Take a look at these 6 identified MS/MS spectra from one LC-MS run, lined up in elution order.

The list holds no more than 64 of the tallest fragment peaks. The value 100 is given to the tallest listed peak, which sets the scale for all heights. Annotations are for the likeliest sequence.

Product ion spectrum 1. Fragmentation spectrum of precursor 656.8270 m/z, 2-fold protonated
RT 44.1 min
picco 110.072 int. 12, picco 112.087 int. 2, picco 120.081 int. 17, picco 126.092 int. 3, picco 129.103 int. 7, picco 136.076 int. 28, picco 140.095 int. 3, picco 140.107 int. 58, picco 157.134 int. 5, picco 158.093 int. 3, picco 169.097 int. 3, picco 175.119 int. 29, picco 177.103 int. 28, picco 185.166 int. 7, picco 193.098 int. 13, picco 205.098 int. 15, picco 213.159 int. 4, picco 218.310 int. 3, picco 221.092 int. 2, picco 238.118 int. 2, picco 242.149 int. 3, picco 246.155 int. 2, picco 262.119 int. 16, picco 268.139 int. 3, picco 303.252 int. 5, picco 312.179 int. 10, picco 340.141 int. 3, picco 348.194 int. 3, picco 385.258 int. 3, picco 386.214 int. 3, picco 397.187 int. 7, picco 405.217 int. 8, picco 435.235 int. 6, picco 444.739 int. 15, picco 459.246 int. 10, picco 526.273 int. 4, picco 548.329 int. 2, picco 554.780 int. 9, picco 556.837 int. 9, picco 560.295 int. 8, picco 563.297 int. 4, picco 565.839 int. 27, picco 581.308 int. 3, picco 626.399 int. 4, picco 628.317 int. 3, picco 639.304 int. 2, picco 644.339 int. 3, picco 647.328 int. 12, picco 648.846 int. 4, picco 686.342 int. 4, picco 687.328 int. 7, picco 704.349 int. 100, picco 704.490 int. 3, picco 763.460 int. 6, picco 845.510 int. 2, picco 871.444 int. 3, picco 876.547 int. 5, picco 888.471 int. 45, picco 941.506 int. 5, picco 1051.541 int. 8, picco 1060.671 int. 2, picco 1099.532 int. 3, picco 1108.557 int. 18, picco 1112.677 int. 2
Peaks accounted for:
- y1 +R, 175.119
- y2 +H, 312.179
- y3 +F, 459.246
- y4 +T, 560.295
- y5 +S, 647.328
- y6 +G, 704.349
- y7 +K[Propionyl], 888.471
- y7(2+), 444.739
- y8 +Y, 1051.541
- y8(2+), 526.273
- y9 +G, 1108.557
- y9(2+), 554.780
- y10(2+) +F, 628.317
- b2 +GF, 205.098
- b3 +G, 262.119
- y1-NH3, 158.093
- y6-H2O, 686.342
- y6-NH3, 687.328
- y7-NH3, 871.444
- a2, 177.103
- internal GY-CO, 193.098
- internal GY, 221.092
- internal K[Propionyl]G, 242.149
- internal YK[Propionyl], 348.194
- internal GYK[Propionyl], 405.217
- immonium H, 110.072
- immonium R-NH3, 112.087
- immonium F, 120.081
- immonium Y, 136.076
Best candidate: GFGYK[Propionyl]GSTFHR, highly likely, 90%

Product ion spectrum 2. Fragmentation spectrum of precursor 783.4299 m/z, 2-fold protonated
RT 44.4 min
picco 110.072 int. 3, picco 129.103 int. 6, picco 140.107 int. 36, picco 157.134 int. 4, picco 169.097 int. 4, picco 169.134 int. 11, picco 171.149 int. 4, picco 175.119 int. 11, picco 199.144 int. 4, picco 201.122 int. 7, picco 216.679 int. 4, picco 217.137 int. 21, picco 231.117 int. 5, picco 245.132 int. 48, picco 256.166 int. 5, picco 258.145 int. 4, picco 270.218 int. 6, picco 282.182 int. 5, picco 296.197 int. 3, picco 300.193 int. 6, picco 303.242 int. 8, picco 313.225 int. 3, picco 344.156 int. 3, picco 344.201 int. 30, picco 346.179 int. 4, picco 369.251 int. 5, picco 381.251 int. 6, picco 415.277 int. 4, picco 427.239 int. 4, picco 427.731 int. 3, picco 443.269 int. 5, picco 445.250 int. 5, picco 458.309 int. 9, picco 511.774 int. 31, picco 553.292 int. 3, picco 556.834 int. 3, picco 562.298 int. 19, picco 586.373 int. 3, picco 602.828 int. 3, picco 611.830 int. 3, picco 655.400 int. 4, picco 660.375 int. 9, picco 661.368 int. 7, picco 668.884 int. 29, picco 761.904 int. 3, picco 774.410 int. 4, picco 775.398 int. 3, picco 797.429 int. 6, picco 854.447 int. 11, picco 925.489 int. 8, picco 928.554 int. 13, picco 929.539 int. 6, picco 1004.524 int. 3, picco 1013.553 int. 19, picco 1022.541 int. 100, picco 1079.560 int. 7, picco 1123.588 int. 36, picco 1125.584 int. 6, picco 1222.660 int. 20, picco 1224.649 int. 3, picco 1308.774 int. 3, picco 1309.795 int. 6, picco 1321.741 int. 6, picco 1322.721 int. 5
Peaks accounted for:
- y1 +R, 175.119
- y3 +VK[Propionyl], 458.309
- y5 +SD, 660.375
- y6 +H, 797.429
- y7 +G, 854.447
- y7(2+), 427.731
- y8 +A, 925.489
- y9 +P, 1022.541
- y9(2+), 511.774
- y10 +T, 1123.588
- y10(2+), 562.298
- y11 +V, 1222.660
- y11(2+), 611.830
- y12(2+) +V, 661.368
- b2 +LM, 245.132
- b3 +V, 344.201
- b4 +V, 443.269
- y9-H2O, 1004.524
- y10-H2O(2+), 553.292
- y11-H2O(2+), 602.828
- a2, 217.137
- a4, 415.277
- internal PA, 169.097
- internal VV-CO, 171.149
- internal VV, 199.144
- internal VT, 201.122
- internal MV, 231.117
- internal VVT-H2O, 282.182
- internal VVT, 300.193
- immonium H, 110.072
Best candidate: LMVVTPAGHSDVK[Propionyl]R, highly likely, 85%

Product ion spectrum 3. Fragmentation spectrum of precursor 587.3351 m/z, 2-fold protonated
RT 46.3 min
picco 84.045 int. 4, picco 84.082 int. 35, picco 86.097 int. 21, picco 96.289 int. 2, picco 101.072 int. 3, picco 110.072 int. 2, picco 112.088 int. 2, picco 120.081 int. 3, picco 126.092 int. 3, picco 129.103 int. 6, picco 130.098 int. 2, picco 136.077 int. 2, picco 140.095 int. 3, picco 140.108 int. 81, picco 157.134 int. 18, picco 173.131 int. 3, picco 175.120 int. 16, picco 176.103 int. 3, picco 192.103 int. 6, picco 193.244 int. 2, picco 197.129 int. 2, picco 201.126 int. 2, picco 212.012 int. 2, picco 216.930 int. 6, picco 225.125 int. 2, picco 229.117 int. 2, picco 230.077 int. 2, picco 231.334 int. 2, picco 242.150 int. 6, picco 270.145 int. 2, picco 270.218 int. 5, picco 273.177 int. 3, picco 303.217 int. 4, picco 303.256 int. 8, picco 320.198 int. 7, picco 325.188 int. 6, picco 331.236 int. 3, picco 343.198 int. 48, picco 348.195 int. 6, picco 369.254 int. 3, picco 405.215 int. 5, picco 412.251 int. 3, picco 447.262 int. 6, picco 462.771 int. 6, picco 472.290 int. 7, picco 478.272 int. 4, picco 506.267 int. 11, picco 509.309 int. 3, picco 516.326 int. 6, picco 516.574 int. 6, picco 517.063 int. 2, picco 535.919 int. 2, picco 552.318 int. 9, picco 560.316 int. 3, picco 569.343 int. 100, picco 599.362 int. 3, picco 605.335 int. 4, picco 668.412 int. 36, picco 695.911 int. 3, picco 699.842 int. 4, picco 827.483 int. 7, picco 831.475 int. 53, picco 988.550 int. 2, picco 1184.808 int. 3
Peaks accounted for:
- y1 +R, 175.120
- y4 +PSL, 472.290
- y5 +P, 569.343
- y6 +V, 668.412
- y7 +Y, 831.475
- b3 +TGK[Propionyl], 343.198
- b4 +Y, 506.267
- b5 +V, 605.335
- y5-NH3, 552.318
- b3-H2O, 325.188
- internal SL-CO, 173.131
- internal VP, 197.129
- internal SL, 201.126
- internal GK[Propionyl], 242.150
- internal K[Propionyl]Y-CO, 320.198
- internal K[Propionyl]Y, 348.195
- internal GK[Propionyl]Y, 405.215
- internal K[Propionyl]YV, 447.262
- immonium L/I, 86.097
- immonium R-NH3, 112.088
- immonium Y, 136.077
Best candidate: TGK[Propionyl]YVPPSLR, highly likely, 90%

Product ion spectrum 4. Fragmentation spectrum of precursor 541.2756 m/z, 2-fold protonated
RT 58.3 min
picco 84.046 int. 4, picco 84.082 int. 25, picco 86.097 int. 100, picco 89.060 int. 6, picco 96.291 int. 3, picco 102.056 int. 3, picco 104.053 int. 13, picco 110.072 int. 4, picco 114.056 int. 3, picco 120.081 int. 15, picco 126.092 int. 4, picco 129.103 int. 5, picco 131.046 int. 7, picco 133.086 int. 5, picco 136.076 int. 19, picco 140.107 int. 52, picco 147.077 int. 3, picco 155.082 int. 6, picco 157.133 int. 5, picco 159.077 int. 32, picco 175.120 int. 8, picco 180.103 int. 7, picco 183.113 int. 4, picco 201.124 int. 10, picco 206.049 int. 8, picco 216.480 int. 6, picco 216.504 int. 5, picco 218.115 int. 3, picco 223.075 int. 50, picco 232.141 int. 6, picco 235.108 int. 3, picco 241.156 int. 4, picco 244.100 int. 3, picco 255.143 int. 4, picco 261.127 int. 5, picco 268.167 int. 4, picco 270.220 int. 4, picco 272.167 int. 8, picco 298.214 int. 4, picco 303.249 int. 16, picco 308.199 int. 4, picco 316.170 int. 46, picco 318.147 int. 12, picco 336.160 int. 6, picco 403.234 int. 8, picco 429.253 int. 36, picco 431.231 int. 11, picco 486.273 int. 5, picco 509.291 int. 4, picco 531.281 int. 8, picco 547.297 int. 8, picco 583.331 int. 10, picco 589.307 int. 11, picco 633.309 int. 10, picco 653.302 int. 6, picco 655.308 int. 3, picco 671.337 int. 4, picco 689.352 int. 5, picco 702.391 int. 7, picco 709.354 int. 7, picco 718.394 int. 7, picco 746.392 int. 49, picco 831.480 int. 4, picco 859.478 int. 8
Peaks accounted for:
- y2 +M[Oxidation]G, 223.075
- y3 +L, 336.160
- y6 +PGY, 653.302
- b2 +MK[Propionyl], 316.170
- b3 +L, 429.253
- b5 +PG, 583.331
- b6 +Y, 746.392
- b7 +L, 859.478
- y2-CH4SO, 159.077
- y3-H2O, 318.147
- b4-NH3(2+), 255.143
- a6, 718.394
- a7, 831.480
- internal PG, 155.082
- internal LM[Oxidation], 261.127
- internal LPG, 268.167
- internal K[Propionyl]L-CO, 270.220
- internal K[Propionyl]L, 298.214
- internal LPGY, 431.231
- immonium L/I, 86.097
- immonium M, 104.053
- immonium Y, 136.076
Best candidate: MK[Propionyl]LPGYLM[Oxidation]G, highly likely, 90%

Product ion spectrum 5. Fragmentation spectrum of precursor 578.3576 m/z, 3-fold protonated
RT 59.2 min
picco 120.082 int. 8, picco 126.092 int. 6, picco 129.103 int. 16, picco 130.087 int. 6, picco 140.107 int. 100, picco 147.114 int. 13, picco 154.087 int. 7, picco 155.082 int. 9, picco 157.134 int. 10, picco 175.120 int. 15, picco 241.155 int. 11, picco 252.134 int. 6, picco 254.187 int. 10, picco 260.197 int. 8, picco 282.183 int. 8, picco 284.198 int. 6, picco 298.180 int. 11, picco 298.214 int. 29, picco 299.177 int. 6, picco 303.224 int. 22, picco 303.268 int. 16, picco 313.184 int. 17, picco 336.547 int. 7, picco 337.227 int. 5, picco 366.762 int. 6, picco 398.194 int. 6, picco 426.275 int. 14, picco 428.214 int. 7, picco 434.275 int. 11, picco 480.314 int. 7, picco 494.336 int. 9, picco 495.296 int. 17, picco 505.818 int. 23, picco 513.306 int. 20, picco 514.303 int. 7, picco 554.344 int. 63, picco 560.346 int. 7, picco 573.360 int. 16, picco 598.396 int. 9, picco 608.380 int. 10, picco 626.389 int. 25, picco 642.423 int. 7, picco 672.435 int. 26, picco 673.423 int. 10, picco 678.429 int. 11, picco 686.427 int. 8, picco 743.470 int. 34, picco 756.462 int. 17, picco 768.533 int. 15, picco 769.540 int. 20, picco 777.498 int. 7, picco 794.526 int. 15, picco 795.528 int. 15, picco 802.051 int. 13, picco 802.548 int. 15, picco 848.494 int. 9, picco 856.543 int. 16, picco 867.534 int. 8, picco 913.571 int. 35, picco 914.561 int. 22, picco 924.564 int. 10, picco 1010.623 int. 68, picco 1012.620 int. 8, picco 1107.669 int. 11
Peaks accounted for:
- y1 +K, 147.114
- y2 +L, 260.197
- y4 +K[Propionyl]E, 573.360
- y5 +V, 672.435
- y6 +A, 743.470
- y7 +L, 856.543
- y8 +G, 913.571
- y9 +P, 1010.623
- y9(2+), 505.818
- y10 +P, 1107.669
- y10(2+), 554.344
- b2 +LK[Propionyl], 298.214
- b3 +Q, 426.275
- b4 +S, 513.306
- b5 +L, 626.389
- y1-H2O, 129.103
- y1-NH3, 130.087
- b4-H2O, 495.296
- b5-H2O, 608.380
- a5, 598.396
- internal PG, 155.082
- internal PPG, 252.134
- internal VK[Propionyl], 284.198
Best candidate: LK[Propionyl]QSLPPGLAVK[Propionyl]ELK, highly likely, 90%

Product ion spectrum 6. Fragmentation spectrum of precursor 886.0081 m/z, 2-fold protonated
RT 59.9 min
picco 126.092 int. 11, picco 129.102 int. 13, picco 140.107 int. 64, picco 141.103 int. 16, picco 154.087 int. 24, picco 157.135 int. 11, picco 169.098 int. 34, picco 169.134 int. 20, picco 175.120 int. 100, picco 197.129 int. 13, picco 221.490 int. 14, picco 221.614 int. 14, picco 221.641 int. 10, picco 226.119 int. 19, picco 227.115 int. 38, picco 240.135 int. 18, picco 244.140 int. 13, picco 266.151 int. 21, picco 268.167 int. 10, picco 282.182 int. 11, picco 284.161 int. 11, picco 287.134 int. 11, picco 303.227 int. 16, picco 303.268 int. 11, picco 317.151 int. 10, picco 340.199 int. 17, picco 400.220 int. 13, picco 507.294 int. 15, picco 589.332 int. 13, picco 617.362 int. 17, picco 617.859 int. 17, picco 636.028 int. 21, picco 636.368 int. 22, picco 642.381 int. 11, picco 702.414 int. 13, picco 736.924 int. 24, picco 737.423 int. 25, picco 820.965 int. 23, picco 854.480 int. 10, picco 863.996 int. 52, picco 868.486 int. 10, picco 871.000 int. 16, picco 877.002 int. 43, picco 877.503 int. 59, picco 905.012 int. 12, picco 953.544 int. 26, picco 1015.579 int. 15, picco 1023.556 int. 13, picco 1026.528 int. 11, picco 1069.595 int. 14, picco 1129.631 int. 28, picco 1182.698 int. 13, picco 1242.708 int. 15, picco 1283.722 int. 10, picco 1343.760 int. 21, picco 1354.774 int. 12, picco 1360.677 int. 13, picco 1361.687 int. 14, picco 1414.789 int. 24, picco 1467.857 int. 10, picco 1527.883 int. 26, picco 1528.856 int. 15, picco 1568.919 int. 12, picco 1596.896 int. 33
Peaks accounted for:
- y1 +R, 175.120
- y5, 589.332
- y6 +L, 702.414
- y8 +EK[Propionyl], 1015.579
- y9 +N, 1129.631
- y10 +L, 1242.708
- y11 +T, 1343.760
- y12 +A, 1414.789
- y13 +L, 1527.883
- b2 +SR, 244.140
- b9, 1069.595
- b10 +L, 1182.698
- b11 +T, 1283.722
- b12 +A, 1354.774
- b13 +L, 1467.857
- b14 +E, 1596.896
- y2-NH3, 287.134
- y3-NH3, 400.220
- b2-NH3, 227.115
- b3-NH3, 340.199
- precursor-H2O(2+), 877.002
- precursor-NH3(2+), 877.503
Best candidate: SRLATLNEK[Propionyl]LTALER, highly likely, 90%

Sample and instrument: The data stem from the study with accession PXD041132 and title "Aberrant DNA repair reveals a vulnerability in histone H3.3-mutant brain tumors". Sampled organism(s): Homo sapiens. Total extracts run on SDS-PAGE; histone and SNAP-H3.3 bands excised, propionylated, trypsin digested, C8 StageTip cleaned; C18 nanoLC 50-min gradient, Q Exactive HF DDA top10. Recorded for this sample: strain: U2OS; material: cells (histone gel bands from total extract). Digest: trypsin. Note that the data were acquired on Q Exactive HF with HCD fragmentation.